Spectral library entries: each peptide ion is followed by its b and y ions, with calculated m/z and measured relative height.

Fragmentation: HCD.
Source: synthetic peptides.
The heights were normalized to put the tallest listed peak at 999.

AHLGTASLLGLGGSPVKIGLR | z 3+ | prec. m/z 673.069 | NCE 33
175.119 <272> y1 / 209.103 <999> b2 / 322.187 <294> b3 / 345.224 <215> y3 / 379.209 <66> b4
391.766 <194> y7++ / 480.257 <54> b5 / 492.303 <176> y10++ / 548.846 <121> y11++ / 551.294 <87> b6
577.356 <135> y12++ / 586.404 <85> y5 / 633.898 <80> y13++ / 638.326 <73> b7 / 685.472 <71> y6
733.956 <94> y15++ / 751.410 <166> b8 / 769.475 <57> y16++ / 782.525 <344> y7 / 848.509 <318> y18++
864.494 <118> b9 / 905.051 <354> y19++ / 921.515 <267> b10 / 926.578 <161> y9 / 983.600 <731> y10
1096.684 <94> y11 / 1153.705 <419> y12 / 1266.789 <197> y13 / 1379.873 <66> y14

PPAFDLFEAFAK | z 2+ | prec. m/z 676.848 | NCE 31
147.113 <528> y1 / 218.150 <397> y2 / 266.150 <160> b3 / 365.218 <189> y3 / 413.218 <230> b4
436.255 <196> y4 / 528.245 <206> b5 / 628.322 <999> y11++ / 917.440 <302> b8 / 988.477 <462> b9
1087.546 <299> y9 / 1158.583 <272> y10 / 1255.636 <289> y11

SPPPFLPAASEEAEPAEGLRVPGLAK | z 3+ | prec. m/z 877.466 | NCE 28
147.113 <75> y1 / 185.092 <170> b2 / 218.150 <65> y2 / 282.145 <47> b3 / 455.795 <48> y9++
485.308 <112> y5 / 526.266 <36> b5 / 604.362 <307> y12++ / 639.350 <352> b6 / 704.401 <42> y14++
807.440 <31> b8 / 876.960 <59> y17++ / 912.479 <61> y18++ / 947.997 <44> y19++ / 996.523 <999> y20++
1053.066 <95> y21++ / 1126.600 <72> y22++ / 1150.582 <53> b23++ / 1175.126 <290> y23++ / 1207.716 <212> y12
1223.652 <215> y24++ / 1407.795 <25> y14 / 1423.674 <26> b14

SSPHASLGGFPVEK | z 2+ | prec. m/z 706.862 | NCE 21
147.113 <45> y1 / 175.071 <13> b2 / 276.155 <41> y2 / 409.183 <90> b4 / 472.277 <137> y4
480.220 <130> b5 / 567.252 <44> b6 / 571.304 <75> y11++ / 619.345 <19> y5 / 619.830 <999> y12++
633.809 <21> b13++ / 663.346 <41> y13++ / 676.366 <31> y6 / 680.336 <102> b7 / 733.388 <149> y7
737.358 <49> b8 / 794.379 <20> b9 / 846.472 <49> y8 / 933.504 <159> y9 / 941.448 <94> b10
1004.541 <123> y10 / 1137.569 <30> b12 / 1141.600 <35> y11 / 1266.611 <45> b13

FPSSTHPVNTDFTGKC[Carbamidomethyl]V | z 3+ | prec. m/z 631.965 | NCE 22
118.086 <60> y1 / 245.128 <299> b2 / 278.117 <359> y2 / 329.153 <34> b6++ / 332.160 <25> b3
356.178 <43> y6++ / 377.680 <31> b7++ / 406.212 <50> y3 / 427.214 <242> b8++ / 463.233 <166> y4
484.235 <170> b9++ / 534.759 <66> b10++ / 564.281 <209> y5 / 592.273 <373> b11++ / 619.298 <376> y11++
657.299 <284> b6 / 665.807 <78> b12++ / 687.827 <38> y12++ / 711.349 <287> y6 / 716.331 <58> b13++
738.351 <46> y13++ / 744.841 <39> b14++ / 754.352 <33> b7 / 781.867 <74> y14++ / 808.889 <155> b15++
825.383 <999> y15++ / 826.376 <523> y7 / 873.909 <537> y16++ / 888.904 <45> b16++ / 927.424 <67> y8
967.463 <26> b9 / 1041.467 <219> y9 / 1183.538 <50> b11 / 1237.588 <98> y11 / 1330.606 <33> b12
1488.675 <26> b14

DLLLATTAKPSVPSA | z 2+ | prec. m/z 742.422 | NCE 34
177.087 <80> y2 / 229.118 <581> b2 / 274.140 <999> y3 / 342.202 <583> b3 / 373.208 <22> y4
455.286 <136> b4 / 526.324 <87> b5 / 557.293 <168> y6 / 627.371 <32> b6 / 685.388 <238> y7
728.419 <25> b7 / 756.425 <157> y8 / 857.473 <60> y9 / 958.520 <110> y10 / 1029.557 <107> y11
1111.636 <11> b11 / 1142.642 <48> y12 / 1210.704 <50> b12

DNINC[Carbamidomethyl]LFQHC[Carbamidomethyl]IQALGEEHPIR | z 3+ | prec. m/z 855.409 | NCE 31
175.119 <133> y1 / 230.077 <999> b2 / 261.661 <43> y4++ / 288.203 <12> y2 / 343.161 <165> b3
385.256 <401> y3 / 419.214 <97> y7++ / 457.204 <77> b4 / 475.756 <102> y8++ / 522.315 <308> y4
571.756 <14> b9++ / 575.304 <18> y10++ / 617.235 <84> b5 / 651.357 <173> y5 / 651.771 <38> b10++
730.319 <44> b6 / 772.343 <76> b12++ / 780.391 <345> y13++ / 780.400 <345> y6 / 807.861 <78> b13++
837.421 <958> y7 / 844.420 <78> y14++ / 917.954 <270> y15++ / 950.505 <426> y8 / 974.497 <196> y16++
1021.543 <452> y9 / 1054.512 <298> y17++ / 1090.486 <20> b18++ / 1111.533 <536> y18++ / 1142.505 <24> b9
1149.601 <297> y10 / 1168.075 <90> y19++ / 1262.685 <82> y11 / 1415.620 <50> b11 / 1422.716 <106> y12
1559.775 <57> y13

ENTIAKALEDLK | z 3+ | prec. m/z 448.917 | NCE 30
147.113 <432> y1 / 244.093 <65> b2 / 260.197 <999> y2 / 309.179 <33> y5++ / 375.224 <133> y3
408.745 <214> y7++ / 421.243 <38> b8++ / 444.263 <645> y8++ / 500.806 <141> y9++ / 504.266 <360> y4
551.329 <205> y10++ / 608.351 <76> y11++ / 617.350 <291> y5 / 688.388 <695> y6 / 816.483 <119> y7
887.520 <221> y8

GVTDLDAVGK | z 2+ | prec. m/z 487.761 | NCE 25
147.113 <14> y1 / 157.097 <351> b2 / 204.134 <128> y2 / 258.145 <77> b3 / 301.679 <2> y6++
303.203 <41> y3 / 359.193 <2> y7++ / 373.172 <23> b4 / 374.240 <57> y4 / 409.716 <328> y8++
459.251 <16> y9++ / 486.256 <22> b5 / 489.267 <145> y5 / 601.283 <4> b6 / 602.351 <258> y6
672.320 <19> b7 / 717.378 <288> y7 / 771.388 <14> b8 / 818.425 <999> y8 / 828.410 <8> b9

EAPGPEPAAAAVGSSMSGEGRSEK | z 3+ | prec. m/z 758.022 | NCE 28
147.113 <21> y1 / 201.087 <21> b2 / 288.659 <7> y5++ / 353.180 <48> y6++ / 355.161 <12> b4
381.691 <20> y7++ / 425.207 <22> y8++ / 490.727 <13> y9++ / 534.243 <15> y10++ / 576.310 <24> y5
577.759 <13> y11++ / 606.270 <30> y12++ / 655.804 <17> y13++ / 691.322 <999> y14++ / 705.353 <10> y6
726.841 <36> y15++ / 749.346 <13> b8 / 762.360 <138> y16++ / 762.374 <138> y7 / 797.878 <20> y17++
846.404 <561> y18++ / 849.406 <84> y8 / 910.926 <32> y19++ / 959.452 <112> y20++ / 980.447 <28> y9
987.963 <156> y21++ / 1036.489 <84> y22++ / 1067.479 <25> y10 / 1154.511 <19> y11 / 1211.532 <76> y12
1310.600 <17> y13 / 1381.638 <10> y14 / 1452.675 <9> y15